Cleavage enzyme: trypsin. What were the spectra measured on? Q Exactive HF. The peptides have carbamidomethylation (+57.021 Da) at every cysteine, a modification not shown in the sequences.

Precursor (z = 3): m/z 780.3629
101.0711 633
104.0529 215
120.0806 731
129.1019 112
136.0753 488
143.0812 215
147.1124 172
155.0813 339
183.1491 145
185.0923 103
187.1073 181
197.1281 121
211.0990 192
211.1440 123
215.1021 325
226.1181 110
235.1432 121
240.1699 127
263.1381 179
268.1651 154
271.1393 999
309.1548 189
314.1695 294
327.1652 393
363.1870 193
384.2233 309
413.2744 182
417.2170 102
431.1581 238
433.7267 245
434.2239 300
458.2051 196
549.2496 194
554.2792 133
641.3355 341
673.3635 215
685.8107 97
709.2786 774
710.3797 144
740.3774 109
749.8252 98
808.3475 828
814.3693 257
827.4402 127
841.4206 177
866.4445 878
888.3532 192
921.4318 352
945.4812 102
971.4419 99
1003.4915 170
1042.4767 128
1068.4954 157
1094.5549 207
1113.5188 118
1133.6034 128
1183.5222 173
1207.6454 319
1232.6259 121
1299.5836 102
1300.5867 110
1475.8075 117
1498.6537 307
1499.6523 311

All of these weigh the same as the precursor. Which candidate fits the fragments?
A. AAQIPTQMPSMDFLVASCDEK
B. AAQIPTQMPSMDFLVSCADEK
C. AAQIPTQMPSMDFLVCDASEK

C, peptide AAQIPTQMPSMDFLVCDASEK. In terms of matched b and y ions, the counts are 13 for A, 13 for B and 16 for C.

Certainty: confident, 99%
Ions assigned:
m/z 101.0711: imm. Q
m/z 104.0529: imm. M
m/z 120.0806: imm. F
m/z 129.1019: y1-H2O
m/z 143.0812: b2
m/z 147.1124: y1
m/z 271.1393: b3
m/z 309.1548: int PTQ-H2O
m/z 327.1652: int PTQ
m/z 363.1870: y3
m/z 384.2233: b4
m/z 431.1581: int PSMD
m/z 434.2239: y4
m/z 458.2051: int PTQM
m/z 549.2496: y5
m/z 709.2786: y6
m/z 710.3797: b7
m/z 749.8252: y13++
m/z 808.3475: y7
m/z 841.4206: b8
m/z 921.4318: y8
m/z 1068.4954: y9
m/z 1183.5222: y10
m/z 1498.6537: y13
m/z 1499.6523: y13 M+1